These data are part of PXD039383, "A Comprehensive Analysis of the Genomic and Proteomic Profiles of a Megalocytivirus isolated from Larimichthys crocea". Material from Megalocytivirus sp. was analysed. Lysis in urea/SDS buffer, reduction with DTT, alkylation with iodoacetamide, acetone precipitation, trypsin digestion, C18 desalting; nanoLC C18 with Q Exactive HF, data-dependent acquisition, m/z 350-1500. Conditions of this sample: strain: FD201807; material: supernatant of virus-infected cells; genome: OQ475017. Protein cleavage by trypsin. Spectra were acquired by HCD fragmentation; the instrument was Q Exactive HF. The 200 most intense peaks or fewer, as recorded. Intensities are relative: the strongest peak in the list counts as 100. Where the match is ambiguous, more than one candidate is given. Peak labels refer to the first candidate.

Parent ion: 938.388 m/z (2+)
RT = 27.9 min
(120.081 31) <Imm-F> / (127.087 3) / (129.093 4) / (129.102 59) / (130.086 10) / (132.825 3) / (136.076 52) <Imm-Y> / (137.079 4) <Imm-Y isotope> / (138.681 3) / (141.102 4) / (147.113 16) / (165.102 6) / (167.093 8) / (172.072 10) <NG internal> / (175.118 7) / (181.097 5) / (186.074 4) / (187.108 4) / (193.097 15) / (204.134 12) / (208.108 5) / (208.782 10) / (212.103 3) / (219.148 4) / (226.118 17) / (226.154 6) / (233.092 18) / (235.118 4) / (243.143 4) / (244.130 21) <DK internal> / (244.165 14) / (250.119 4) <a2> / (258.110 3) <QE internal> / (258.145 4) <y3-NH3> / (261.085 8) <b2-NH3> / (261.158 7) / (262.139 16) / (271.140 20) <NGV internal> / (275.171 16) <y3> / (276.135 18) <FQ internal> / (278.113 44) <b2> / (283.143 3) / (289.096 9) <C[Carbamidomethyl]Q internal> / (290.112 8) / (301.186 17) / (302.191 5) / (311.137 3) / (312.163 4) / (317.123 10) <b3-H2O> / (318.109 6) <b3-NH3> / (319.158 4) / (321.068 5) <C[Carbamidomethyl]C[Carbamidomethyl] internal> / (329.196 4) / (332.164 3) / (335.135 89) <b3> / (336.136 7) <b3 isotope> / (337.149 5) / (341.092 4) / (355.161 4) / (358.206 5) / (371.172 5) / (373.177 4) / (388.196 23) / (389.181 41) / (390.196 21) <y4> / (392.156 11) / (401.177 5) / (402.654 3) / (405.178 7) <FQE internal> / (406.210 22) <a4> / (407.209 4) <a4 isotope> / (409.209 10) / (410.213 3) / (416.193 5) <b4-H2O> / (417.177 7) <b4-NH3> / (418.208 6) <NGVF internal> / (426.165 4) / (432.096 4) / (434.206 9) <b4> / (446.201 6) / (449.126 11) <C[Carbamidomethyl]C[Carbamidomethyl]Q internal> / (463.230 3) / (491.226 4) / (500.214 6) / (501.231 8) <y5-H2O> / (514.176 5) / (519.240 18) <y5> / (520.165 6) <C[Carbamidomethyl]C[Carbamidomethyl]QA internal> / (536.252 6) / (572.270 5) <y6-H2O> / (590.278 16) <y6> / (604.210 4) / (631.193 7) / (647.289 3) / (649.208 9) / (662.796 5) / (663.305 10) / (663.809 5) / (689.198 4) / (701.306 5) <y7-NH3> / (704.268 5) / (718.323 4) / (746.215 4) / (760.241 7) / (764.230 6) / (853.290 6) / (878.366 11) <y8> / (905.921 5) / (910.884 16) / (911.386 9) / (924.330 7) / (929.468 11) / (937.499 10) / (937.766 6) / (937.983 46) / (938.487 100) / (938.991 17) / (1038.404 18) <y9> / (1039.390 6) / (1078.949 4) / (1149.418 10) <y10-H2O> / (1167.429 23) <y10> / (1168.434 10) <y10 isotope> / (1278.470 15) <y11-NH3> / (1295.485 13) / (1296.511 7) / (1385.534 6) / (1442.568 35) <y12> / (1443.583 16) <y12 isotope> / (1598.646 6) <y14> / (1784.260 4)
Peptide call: YNGVFQEC[Carbamidomethyl]C[Carbamidomethyl]QAEDKGA [99%]
Modified residues: carbamidomethylation on C8 and carbamidomethylation on C9
Molecular formula: C77H114N22O29S2
Calculated monoisotopic mass: 1874.7563 Da
From protein: Albumin (ALB, P02769)
Species: Bos taurus
Observed mass: 1874.761 Da
Specificity: one end was not made by the enzyme